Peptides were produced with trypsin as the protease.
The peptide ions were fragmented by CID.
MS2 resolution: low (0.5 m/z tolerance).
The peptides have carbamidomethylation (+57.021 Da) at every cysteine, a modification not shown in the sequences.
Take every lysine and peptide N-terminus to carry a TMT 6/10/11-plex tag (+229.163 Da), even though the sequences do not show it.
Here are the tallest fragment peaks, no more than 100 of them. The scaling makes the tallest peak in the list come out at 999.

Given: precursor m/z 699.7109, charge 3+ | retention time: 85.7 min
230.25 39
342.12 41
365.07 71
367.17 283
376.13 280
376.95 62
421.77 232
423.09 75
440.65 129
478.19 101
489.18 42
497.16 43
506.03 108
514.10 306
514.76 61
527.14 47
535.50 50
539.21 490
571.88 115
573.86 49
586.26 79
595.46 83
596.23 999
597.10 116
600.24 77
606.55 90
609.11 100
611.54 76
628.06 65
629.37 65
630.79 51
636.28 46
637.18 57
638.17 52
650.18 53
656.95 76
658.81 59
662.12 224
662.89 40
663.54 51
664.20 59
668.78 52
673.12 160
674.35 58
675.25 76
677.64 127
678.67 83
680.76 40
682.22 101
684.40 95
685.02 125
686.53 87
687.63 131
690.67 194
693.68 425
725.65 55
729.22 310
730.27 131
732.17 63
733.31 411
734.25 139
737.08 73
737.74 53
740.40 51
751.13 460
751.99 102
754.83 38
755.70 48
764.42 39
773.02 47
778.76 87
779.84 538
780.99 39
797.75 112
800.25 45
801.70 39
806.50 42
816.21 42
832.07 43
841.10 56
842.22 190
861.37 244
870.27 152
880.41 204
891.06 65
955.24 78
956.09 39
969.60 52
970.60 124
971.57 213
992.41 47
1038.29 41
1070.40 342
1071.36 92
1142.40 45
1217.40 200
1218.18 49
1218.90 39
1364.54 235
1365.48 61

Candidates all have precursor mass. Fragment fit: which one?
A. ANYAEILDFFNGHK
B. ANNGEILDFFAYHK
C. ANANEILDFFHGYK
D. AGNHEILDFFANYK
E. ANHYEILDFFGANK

Option: C; peptide: ANANEILDFFHGYK.

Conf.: high
Ions assigned: 367.17 is y4^2; 376.13 is y1; 376.95 is y1 13C; 421.77 is b6^2; 440.65 is y5^2; 478.19 is b7^2; 514.10 is y6^2; 539.21 is y2; 571.88 is y7^2; 596.23 is y3; 597.10 is y3 13C; 600.24 is b4; 609.11 is b9^2; 685.02 is y9^2; 693.68 is prec-H2O^3; 729.22 is b5; 730.27 is b5 13C; 733.31 is y4; 734.25 is y4 13C; 751.13 is b11^2; 779.84 is b12^2; 797.75 is y11-NH3^2 or y11-H2O^2; 806.50 is y11^2; 842.22 is b6 or y12^2; 861.37 is b13^2; 880.41 is y5; 1070.40 is b8; 1071.36 is b8 13C; 1142.40 is y7; 1217.40 is b9; 1364.54 is b10; 1365.48 is b10 13C